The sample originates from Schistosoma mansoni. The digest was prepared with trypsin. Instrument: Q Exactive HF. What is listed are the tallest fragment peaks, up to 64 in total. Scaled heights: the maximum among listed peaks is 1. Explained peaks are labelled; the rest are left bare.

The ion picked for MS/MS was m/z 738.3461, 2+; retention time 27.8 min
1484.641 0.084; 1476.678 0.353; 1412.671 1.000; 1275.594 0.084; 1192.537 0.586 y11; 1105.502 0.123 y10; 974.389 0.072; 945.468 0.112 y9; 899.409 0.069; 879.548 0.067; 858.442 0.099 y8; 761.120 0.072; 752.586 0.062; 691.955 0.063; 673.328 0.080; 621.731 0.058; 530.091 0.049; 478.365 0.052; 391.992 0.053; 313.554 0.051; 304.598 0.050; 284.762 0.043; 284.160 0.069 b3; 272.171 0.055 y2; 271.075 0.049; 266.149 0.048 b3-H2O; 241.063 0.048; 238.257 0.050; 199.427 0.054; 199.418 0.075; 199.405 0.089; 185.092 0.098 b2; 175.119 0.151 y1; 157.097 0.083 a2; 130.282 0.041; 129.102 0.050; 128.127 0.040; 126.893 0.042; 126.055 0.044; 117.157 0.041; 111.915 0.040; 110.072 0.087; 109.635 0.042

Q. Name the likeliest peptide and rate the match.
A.
  SPVSC(cam)SSIQSGNPR [99%]

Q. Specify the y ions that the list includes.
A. y1, y2, y8, y9, y10 and y11.